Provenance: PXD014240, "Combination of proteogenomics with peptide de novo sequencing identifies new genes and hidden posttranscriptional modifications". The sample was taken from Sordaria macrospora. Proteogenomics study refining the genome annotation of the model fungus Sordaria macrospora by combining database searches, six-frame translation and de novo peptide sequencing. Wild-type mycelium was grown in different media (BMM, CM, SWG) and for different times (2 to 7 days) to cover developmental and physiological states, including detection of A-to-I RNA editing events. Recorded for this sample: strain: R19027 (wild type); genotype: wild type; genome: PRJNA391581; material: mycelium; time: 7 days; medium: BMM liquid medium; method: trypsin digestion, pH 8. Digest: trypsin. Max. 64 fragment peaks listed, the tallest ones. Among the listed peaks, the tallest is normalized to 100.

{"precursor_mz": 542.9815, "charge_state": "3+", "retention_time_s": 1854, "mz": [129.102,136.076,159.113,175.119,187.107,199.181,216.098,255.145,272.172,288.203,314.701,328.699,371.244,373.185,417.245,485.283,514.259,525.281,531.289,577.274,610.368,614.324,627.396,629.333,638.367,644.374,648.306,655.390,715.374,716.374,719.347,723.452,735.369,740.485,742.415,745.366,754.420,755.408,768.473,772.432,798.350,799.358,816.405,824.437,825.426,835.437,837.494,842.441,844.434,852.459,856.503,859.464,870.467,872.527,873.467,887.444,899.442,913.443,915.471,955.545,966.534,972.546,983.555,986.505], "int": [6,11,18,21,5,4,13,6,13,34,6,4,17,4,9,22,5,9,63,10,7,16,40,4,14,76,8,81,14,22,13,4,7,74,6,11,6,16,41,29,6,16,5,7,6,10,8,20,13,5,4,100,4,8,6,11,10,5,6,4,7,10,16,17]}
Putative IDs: {"KRQELISQLNEIR": "firm, 99%"}
Error: +0.8 ppm | Explained intensity: 58% | Bonds covered: 8 of 12 | Order not shown by the fragments: K1-L5
Marked peaks: 859.464 y7 | 655.390 b5 | 644.374 y5 | 531.289 y4 | 768.473 b6 | 627.396 a5 | 288.203 y2 | 772.432 y6 | 175.119 y1 | 842.441 y7-NH3 | 755.408 y6-NH3 | 983.555 b8 | 638.367 b5-NH3 | 216.098 int(SQ) | 972.546 y8 | 525.281 b4-NH3 | 417.245 y3 | 837.494 b7-H2O | 966.534 b8-NH3 | 754.420 y6-H2O | 514.259 y4-NH3